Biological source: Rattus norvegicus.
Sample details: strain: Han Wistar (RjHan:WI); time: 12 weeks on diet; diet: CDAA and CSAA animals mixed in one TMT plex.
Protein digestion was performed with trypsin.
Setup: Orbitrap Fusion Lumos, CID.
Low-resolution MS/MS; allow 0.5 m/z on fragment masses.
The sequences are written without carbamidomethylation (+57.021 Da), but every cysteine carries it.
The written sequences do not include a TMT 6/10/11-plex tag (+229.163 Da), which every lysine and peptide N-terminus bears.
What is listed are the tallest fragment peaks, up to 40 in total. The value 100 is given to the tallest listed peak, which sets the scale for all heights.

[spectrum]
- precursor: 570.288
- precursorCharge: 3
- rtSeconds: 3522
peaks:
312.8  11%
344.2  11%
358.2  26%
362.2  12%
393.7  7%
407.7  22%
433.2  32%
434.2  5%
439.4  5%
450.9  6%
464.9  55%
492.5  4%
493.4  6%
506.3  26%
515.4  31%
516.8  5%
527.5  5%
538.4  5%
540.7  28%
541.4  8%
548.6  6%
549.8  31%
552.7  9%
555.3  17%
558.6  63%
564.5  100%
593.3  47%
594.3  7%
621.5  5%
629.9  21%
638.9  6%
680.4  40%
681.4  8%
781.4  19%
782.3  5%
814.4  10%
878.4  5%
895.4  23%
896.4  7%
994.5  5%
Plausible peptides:
  TSHCVNTSCGK	confident
Molecular formula: C63[13C]8H119N19[15N]2O23S2 | Theoretical neutral mass: 1707.8438 Da | Matched intensity: 83% | Cleavages seen: 7 of 10 | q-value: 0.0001 | From protein: NAD-dependent protein deacetylase sirtuin-2 (Sirt2, Q5RJQ4) | Species: Rattus norvegicus | Precursor neutral mass: 1707.842 Da | Cleavage: one end was not made by the enzyme
Peak identities: 358.2 y1-H2O or b4++, 407.7 b5++, 433.2 y2, 434.2 y2 iso1, 439.4 y6-H2O++, 464.9 b6++, 506.3 b7-H2O++, 515.4 b7++, 549.8 b8-H2O++, 555.3 b3, 558.6 b8++, 564.5 p-H2O+++, 593.3 y3, 594.3 y3 iso1, 629.9 b9-H2O++, 638.9 b9++, 680.4 y4, 681.4 y4 iso1, 781.4 y5, 782.3 y5 iso1, 814.4 b5, 878.4 y6-NH3, 895.4 y6, 896.4 y6 iso1, 994.5 y7